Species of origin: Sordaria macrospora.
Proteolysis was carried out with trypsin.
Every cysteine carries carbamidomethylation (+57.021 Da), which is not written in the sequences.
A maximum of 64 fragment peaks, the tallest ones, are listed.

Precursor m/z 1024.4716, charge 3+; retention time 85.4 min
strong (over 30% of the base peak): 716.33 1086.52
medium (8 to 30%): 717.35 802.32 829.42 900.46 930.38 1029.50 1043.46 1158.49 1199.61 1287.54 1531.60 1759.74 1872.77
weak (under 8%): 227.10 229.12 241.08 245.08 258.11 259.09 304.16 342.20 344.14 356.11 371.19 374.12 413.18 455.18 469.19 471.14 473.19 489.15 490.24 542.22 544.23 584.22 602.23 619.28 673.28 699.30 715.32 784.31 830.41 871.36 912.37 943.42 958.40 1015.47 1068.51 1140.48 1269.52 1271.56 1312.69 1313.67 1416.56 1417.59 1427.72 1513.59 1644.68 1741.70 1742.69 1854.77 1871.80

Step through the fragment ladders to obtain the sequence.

Precursor neutral mass is 3070.393 Da (m/z 1024.4716, charge state 3+).

The y ions, taken from the C-terminus, build up from water plus a proton (19.018):
y2 304.16: +285.14 = a gap consistent with E + R, or V + W
y3 490.24: +186.08 = W
y4 619.28: +129.04 = E
y5 716.33: +97.05 = P
y6 829.42: +113.09 = L/I
y7 900.46: +71.04 = A
y8 1029.50: +129.04 = E
y9 1086.52: +57.02 = G
y10 1199.61: +113.09 = L/I
y11 1312.69: +113.08 = L/I
y12 1427.72: +115.03 = D
From the final y ion to the full peptide (MH+): 1643.68 = an unassigned stretch

b ladder (N-terminus first), start = proton (1.007):
b? 544.23: +543.22 = an unassigned stretch
b? 673.28: +129.05 = E
b? 802.32: +129.04 = E
b? 930.38: +128.06 = Q
b? 1043.46: +113.08 = L/I
b? 1158.49: +115.03 = D
b? 1287.54: +129.05 = E
b? 1416.56: +129.02 = E
b? 1531.60: +115.04 = D
b? 1644.68: +113.08 = L/I

Together the steps give (543.22 Da)EEQLDEEDLDLLGEALPEW(285.14 Da), with each open stretch written as its mass. Leu and Ile weigh the same, so both are written L.

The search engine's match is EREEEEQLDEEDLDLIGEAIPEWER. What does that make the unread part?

The gap of 543.22 is EREE, calculated 543.229.
The gap of 285.14 is ER, calculated 285.144.
Whole peptide: calculated 3070.389 Da, measured 3070.393.

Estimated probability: 0.98
Fragment matches: 1086.52: y9; 716.33: y5; 1759.74: b14; 900.46: y7; 1199.61: y10; 1043.46: b8; 829.42: y6; 1531.60: b12; 1158.49: b9; 930.38: b7; 1029.50: y8; 802.32: b6; 1287.54: b10; 490.24: y3; 1644.68: b13; 673.28: b5; 1416.56: b11; 1427.72: y12; 1854.77: b15-H2O; 245.08: internal DE; 699.30: y5-NH3; 473.19: internal EDLD; 489.15: internal DEED; 374.12: internal DEE; 229.12: internal LD; 344.14: internal DLD; 912.37: b7-H2O; 1513.59: b12-H2O; 871.36: b14-H2O(2+); 1015.47: a8; 258.11: internal EQ; 1312.69: y11; 544.23: b4; 304.16: y2; 356.11: internal DEE-H2O; 1140.48: b9-H2O; 371.19: internal EQL; 1068.51: y9-H2O; 784.31: b6-H2O; 259.09: internal EE; 1269.52: b10-H2O; 619.28: y4; 1742.69: b14-NH3; 241.08: internal EE-H2O; 1741.70: b14-H2O; 342.20: internal LDL; 413.18: internal PEW; 227.10: internal PE; 542.22: internal PEWE